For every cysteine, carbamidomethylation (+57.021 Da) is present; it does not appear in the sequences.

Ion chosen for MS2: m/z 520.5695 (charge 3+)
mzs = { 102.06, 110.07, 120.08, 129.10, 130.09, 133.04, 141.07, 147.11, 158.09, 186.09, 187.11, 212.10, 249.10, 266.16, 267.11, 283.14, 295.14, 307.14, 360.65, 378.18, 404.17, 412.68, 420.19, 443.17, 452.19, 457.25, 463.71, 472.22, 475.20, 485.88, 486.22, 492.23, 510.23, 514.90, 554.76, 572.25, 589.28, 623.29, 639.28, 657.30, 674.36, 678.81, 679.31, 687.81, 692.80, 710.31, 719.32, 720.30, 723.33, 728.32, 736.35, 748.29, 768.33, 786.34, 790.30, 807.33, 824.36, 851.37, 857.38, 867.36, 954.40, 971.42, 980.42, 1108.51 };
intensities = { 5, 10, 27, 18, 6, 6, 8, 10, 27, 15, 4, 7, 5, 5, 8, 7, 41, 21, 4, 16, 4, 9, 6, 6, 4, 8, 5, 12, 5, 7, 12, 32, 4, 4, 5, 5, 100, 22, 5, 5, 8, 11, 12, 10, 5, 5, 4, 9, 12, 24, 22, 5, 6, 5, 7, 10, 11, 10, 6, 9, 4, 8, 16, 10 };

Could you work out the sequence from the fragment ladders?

From precursor m/z 520.5695 and charge 3+, the neutral mass comes to 1558.687 Da.

Starting from water plus a proton (19.018), the y series reads from the C-terminus:
y1 147.11: +128.09 = K
y2 307.14: +160.03 = C(+57.02)
y3 378.18: +71.04 = A
y4 492.23: +114.05 = N
y5 589.28: +97.05 = P
y6 736.35: +147.07 = F
y7 851.37: +115.02 = D
y8 980.42: +129.05 = E
y9 1108.51: +128.09 = K
Taking the last y ion from MH+ leaves 451.18 = a stretch that the mass alone does not identify

b ions, from the N-terminus, starting at a proton (1.007):
b2 186.09: +185.08 = possibly A + N, or G + Q
b4 452.19: +266.10 = possibly E + H
b 824.36: +372.17 = a mass that would fit W + W
b 971.42: +147.06 = F

What the steps support is (185.08 Da)(266.10 Da)KEDFPNACK; they leave the rest open.

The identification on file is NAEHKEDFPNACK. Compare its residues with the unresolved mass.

NA accounts for the 185.08 gap (calc. 185.080).
EH accounts for the 266.10 gap (calc. 266.102).
The whole peptide comes to 1558.683 Da, against 1558.687 measured.

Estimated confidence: high, 99%
What each peak is: 147.11 = y1 +K, 307.14 = y2 +C, 378.18 = y3 +A, 492.23 = y4 +N, 589.28 = y5 +P, 295.14 = y5^2, 736.35 = y6 +F, 851.37 = y7 +D, 980.42 = y8 +E, 1108.51 = y9 +K, 554.76 = y9^2, 623.29 = y10^2 +H, 687.81 = y11^2 +E, 723.33 = y12^2 +A, 186.09 = b2 +NA, 452.19 = b4 +EH, 824.36 = b7 +KED, 412.68 = b7^2, 971.42 = b8 +F, 486.22 = b8^2, 129.10 = y1-H2O, 130.09 = y1-NH3, 475.20 = y4-NH3, 572.25 = y5-NH3, 719.32 = y6-NH3, 678.81 = y11-H2O^2, 807.33 = b7-NH3, 404.17 = b7-NH3^2, 954.40 = b8-NH3, 158.09 = a2, 514.90 = precursor-NH3^3, 212.10 = int. PN, 249.10 = int. EH-H2O, 266.16 = int. HK, 267.11 = int. EH, 283.14 = int. PNA, 443.17 = int. PNAC, 510.23 = int. HKED, 102.06 = E immonium, 110.07 = H immonium, 120.08 = F immonium, 133.04 = C(cam) immonium, 679.31 = y11-H2O^2 iso1